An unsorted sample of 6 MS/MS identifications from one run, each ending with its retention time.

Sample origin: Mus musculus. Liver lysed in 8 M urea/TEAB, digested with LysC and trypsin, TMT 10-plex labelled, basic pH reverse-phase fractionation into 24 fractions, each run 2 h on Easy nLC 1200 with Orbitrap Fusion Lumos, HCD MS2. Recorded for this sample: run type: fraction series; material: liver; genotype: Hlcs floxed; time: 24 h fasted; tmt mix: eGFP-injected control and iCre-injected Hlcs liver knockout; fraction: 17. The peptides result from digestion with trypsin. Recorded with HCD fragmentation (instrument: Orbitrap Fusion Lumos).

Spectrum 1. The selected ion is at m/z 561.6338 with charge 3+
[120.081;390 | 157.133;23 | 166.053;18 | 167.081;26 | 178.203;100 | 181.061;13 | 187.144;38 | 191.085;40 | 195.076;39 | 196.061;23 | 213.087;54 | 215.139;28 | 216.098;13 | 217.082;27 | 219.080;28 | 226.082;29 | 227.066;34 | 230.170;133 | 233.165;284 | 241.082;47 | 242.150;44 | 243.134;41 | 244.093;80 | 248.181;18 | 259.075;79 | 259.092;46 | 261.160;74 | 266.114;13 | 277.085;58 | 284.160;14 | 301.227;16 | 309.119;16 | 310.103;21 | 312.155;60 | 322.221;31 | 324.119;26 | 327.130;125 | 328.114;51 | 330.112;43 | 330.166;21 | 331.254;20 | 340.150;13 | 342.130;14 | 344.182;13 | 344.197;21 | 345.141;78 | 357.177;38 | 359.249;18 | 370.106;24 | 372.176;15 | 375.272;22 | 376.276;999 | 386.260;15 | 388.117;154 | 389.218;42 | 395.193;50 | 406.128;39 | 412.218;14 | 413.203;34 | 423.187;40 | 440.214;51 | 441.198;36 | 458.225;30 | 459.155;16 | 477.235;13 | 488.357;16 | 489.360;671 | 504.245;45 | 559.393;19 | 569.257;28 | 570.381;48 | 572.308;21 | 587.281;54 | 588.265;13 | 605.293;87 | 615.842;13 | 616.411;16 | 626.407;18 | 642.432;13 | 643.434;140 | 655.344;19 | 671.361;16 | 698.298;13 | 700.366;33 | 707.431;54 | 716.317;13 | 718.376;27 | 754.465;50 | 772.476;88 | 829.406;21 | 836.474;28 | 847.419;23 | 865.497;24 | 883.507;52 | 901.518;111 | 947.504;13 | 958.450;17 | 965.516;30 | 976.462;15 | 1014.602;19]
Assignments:
y1 376.276
y2 489.360
immonium F 120.081
a2 233.165
EEM[+15.9949]-H2O internal 388.117
y4-CH4SO 643.434
tag ion 230.170
QDT-H2O internal 327.130
y6-CH4SO 901.518
y5-CH4SO 772.476
b5 605.293
QD internal 244.093
EM[+15.9949]-H2O internal 259.075
QDT internal 345.141
b2 261.160
DTI-H2O internal 312.155
EM[+15.9949] internal 277.085
b5-H2O 587.281
y4 707.431
EE-H2O internal 241.082
EE internal 259.092
b4 504.245
LQ internal 242.150
b3 389.218
IE internal 243.134
M[+15.9949]A-CO internal 191.085
EEM[+15.9949] internal 406.128
TI-CO internal 187.144
LQD internal 357.177
b6-H2O 700.366
LQDT internal 458.225
y6 965.516
y5 836.474
M[+15.9949]A internal 219.080
TI internal 215.139
b6 718.376
DT internal 217.082
b7 847.419
DTI internal 330.166
b7-H2O 829.406
y7-CH4SO 1014.602
y1-NH3 359.249
b8-H2O 958.450
IEE internal 372.176
b8 976.462
QD-CO internal 216.098
TIE internal 344.182
y6-H2O 947.504
b5-NH3 588.265
Match: FLQDTIEEM[+15.9949]ALK[+229.1629], probability 99%
RT: 58.5 min

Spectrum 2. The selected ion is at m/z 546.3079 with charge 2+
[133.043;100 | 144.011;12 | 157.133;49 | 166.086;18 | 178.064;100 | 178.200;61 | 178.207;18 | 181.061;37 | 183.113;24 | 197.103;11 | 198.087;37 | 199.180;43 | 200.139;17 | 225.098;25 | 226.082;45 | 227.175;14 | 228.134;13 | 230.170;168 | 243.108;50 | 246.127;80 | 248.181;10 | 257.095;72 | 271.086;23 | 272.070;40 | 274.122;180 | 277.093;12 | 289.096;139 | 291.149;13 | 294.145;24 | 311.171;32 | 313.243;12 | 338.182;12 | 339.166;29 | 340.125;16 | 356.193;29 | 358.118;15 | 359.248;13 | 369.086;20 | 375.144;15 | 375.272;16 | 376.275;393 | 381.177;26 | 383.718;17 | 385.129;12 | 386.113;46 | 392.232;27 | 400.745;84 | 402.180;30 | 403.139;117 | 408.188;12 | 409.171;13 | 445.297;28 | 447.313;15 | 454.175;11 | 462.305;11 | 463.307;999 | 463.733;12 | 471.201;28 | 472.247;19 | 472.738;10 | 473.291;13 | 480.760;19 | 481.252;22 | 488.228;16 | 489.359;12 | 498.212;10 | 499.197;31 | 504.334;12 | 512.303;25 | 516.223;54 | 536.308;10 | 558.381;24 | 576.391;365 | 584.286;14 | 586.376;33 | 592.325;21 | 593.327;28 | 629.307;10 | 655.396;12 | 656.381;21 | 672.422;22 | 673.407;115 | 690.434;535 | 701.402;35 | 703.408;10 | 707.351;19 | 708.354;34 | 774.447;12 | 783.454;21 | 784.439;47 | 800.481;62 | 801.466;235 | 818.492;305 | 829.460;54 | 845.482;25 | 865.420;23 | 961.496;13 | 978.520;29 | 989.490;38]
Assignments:
y2 463.307
y4 690.434
y1 376.275
y3 576.391
y5 818.492
y5-NH3 801.466
b2 274.122
tag ion 230.170
C[+57.0215]Q internal 289.096
C[+57.0215]QN internal 403.139
y4-NH3 673.407
immonium C(cam) 133.043
y5-H2O²⁺ 400.745
a2 246.127
y5-H2O 800.481
b4 516.223
QN internal 243.108
b4-NH3 499.197
b3 402.180
y6 978.520
QNL internal 356.193
y2-H2O 445.297
y3-H2O 558.381
y6-NH3²⁺ 481.252
y4-H2O 672.422
y6-H2O²⁺ 480.760
NL-CO internal 200.139
a4 488.228
NL internal 228.134
y6-NH3 961.496
y1-NH3 359.248
b5 629.307
b4-H2O 498.212
Match: IC[+57.0215]QNLSK[+229.1629], probability 99%
RT: 25.8 min

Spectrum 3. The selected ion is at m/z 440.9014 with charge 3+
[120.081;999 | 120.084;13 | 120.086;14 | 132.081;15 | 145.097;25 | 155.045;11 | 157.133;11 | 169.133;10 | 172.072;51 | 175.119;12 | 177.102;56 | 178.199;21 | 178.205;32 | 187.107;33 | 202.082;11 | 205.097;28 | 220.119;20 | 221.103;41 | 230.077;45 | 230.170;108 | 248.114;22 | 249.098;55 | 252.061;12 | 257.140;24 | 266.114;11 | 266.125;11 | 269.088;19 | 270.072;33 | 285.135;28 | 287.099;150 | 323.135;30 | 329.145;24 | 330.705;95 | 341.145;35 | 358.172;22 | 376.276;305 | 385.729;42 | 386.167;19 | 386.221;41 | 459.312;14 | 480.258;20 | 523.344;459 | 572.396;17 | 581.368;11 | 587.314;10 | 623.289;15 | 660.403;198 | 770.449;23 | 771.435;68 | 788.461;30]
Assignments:
immonium F 120.081
y2 523.344
y1 376.276
y3 660.403
GND internal 287.099
tag ion 230.170
y3²⁺ 330.705
y4-NH3 771.435
a2 177.102
GN internal 172.072
ND internal 230.077
y4-NH3²⁺ 386.221
y4 788.461
HF internal 285.135
b2 205.097
HF-CO internal 257.140
NDV internal 329.145
y4-H2O 770.449
GNDV internal 386.167
ND-CO internal 202.082
QH internal 266.125
y8²⁺ 587.314
Match: FGNDVQHFK[+229.1629], probability 99%
RT: 36.3 min

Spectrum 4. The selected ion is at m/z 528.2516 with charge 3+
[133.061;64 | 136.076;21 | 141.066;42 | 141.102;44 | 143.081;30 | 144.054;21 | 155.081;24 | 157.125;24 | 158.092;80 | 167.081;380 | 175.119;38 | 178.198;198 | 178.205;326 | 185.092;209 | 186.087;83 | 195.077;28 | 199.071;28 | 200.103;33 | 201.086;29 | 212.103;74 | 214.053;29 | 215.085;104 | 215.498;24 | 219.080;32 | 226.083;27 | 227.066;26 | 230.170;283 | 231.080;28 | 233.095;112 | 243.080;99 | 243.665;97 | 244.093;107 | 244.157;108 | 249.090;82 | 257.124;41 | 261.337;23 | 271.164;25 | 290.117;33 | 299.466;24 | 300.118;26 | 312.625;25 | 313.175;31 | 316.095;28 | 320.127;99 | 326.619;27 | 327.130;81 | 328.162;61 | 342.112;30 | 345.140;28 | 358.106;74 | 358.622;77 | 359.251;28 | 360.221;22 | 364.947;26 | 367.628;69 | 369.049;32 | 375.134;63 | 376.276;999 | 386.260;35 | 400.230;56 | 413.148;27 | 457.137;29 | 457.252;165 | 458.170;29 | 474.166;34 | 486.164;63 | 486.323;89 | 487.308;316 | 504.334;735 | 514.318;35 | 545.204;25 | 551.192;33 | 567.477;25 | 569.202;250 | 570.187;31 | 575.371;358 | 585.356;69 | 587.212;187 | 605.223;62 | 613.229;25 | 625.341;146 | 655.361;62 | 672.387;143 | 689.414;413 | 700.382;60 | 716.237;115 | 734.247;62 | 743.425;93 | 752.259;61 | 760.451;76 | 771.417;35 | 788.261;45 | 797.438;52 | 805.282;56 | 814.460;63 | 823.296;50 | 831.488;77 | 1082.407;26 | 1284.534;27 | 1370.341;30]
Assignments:
y1 376.276
y2 504.334
y4 689.414
y3 575.371
y2-NH3 487.308
tag ion 230.170
b5-H2O 587.212
y4-NH3 672.387
a2 233.095
y2-NH3²⁺ 244.157
DQ internal 244.093
b2-H2O 243.080
TM[+15.9949]A internal 320.127
y5-NH3 743.425
y2-H2O 486.323
AN internal 186.087
TM[+15.9949] internal 249.090
DQT-H2O internal 327.130
AN-CO internal 158.092
y6 831.488
y5 760.451
b3-H2O 358.106
MDQ internal 375.134
b4-H2O 486.164
y6-NH3 814.460
b5 605.223
b6-H2O 734.247
AANA internal 328.162
b6 752.259
b7-H2O 805.282
b7 823.296
AAN internal 257.124
AQ internal 200.103
M[+15.9949]AA internal 290.117
M[+15.9949]A internal 219.080
AA internal 143.081
DQT internal 345.140
y1-NH3 359.251
TM[+15.9949]-H2O internal 231.080
Match: EMDQTM[+15.9949]AANAQK[+229.1629], probability 99%
RT: 21.1 min

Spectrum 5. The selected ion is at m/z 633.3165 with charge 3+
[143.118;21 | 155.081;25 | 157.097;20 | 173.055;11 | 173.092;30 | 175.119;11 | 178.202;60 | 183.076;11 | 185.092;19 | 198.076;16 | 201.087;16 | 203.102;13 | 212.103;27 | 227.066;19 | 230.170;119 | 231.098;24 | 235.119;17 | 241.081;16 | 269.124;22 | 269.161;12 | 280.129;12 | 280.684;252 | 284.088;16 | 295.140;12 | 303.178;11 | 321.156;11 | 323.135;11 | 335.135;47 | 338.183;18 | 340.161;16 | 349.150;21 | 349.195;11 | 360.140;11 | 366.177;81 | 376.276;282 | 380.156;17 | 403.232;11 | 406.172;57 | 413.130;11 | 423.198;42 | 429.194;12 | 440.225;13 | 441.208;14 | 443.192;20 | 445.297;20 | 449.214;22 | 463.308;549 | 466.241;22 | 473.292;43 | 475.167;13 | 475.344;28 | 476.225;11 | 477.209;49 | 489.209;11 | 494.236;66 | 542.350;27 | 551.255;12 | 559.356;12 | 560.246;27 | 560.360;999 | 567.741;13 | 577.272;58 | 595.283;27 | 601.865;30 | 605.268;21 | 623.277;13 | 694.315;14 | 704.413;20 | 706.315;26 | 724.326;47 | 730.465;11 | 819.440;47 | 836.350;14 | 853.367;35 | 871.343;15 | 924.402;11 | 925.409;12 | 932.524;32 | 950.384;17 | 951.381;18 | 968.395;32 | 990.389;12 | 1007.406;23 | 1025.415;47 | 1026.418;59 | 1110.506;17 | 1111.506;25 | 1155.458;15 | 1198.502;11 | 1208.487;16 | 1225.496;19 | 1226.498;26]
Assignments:
y3 560.360
y2 463.308
y1 376.276
y3²⁺ 280.684
tag ion 230.170
PGPN internal 366.177
PGPNGA internal 494.236
PGPNG internal 423.198
a2 173.092
y3-H2O 542.350
a7 595.283
PN internal 212.103
b13+i 1226.498
PG internal 155.081
TE internal 231.098
GPN internal 269.124
b7-H2O 605.268
y2-H2O 445.297
PS-CO internal 157.097
b13 1225.496
PS internal 185.092
PNGA internal 340.161
b2 201.087
b8 694.315
PNGAT internal 441.208
b7 623.277
TE-CO internal 203.102
TEED internal 475.167
b10+i 925.409
b3-H2O 280.129
y5 730.465
b10 924.402
DG internal 173.055
b2-H2O 183.076
TEE internal 360.140
Match: EAPGPNGATEEDGIPSK[+229.1629], probability 99%
RT: 38.0 min

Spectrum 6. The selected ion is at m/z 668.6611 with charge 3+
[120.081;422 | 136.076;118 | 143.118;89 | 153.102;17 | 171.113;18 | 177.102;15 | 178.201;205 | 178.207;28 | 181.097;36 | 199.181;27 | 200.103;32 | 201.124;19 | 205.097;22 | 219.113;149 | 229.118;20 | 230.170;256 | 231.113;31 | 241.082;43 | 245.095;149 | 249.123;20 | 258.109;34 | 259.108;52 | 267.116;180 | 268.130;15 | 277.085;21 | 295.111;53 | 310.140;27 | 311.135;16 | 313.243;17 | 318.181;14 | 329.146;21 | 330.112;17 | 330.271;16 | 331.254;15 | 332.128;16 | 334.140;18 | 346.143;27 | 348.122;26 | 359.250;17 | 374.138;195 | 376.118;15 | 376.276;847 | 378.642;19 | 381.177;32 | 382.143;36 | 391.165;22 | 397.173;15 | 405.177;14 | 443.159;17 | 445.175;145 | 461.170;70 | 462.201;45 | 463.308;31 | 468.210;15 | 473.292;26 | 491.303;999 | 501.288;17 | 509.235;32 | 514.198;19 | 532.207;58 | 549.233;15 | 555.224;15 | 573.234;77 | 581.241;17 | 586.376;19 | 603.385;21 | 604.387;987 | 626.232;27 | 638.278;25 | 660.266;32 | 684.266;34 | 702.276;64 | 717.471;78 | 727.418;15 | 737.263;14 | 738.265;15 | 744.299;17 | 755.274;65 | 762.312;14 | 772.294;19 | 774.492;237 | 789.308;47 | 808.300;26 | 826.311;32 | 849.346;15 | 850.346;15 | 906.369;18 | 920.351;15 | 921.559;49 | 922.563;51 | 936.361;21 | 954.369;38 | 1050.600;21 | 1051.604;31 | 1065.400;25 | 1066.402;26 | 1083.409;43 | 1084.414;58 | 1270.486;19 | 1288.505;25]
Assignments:
y2 491.303
y3 604.387
y1 376.276
immonium F 120.081
tag ion 230.170
y5 774.492
PM[+15.9949]E internal 374.138
a2 267.116
PM[+15.9949] internal 245.095
PM[+15.9949]EA internal 445.175
immonium Y 136.076
GI-CO internal 143.118
y4 717.471
PM[+15.9949]EAQ internal 573.234
SPM[+15.9949]E internal 461.170
b6 755.274
PM[+15.9949]EAQE internal 702.276
b9+i 1084.414
b2 295.111
y6+i 922.563
y6 921.559
QEFG internal 462.201
b9 1083.409
b8 954.369
b3 382.143
QE internal 258.109
b7 826.311
AQ internal 200.103
b5 626.232
y2-H2O 473.292
M[+15.9949]EA internal 348.122
b7-H2O 808.300
b9-H2O+i 1066.402
b9-H2O 1065.400
FG internal 205.097
M[+15.9949]E internal 277.085
y7 1050.600
EAQ internal 329.146
b8-H2O 936.361
LD internal 229.118
LD-CO internal 201.124
b11-NH3 1270.486
y3-H2O 586.376
GI internal 171.113
EFG internal 334.140
y1-NH3 359.250
M[+15.9949]EA-H2O internal 330.112
EAQ-H2O internal 311.135
SPM[+15.9949] internal 332.128
FG-CO internal 177.102
FGI internal 318.181
QEF internal 405.177
b6-H2O 737.263
b7-CH4SO 762.312
Match: YMSPM[+15.9949]EAQEFGILDK[+229.1629], probability 95%
RT: 61.8 min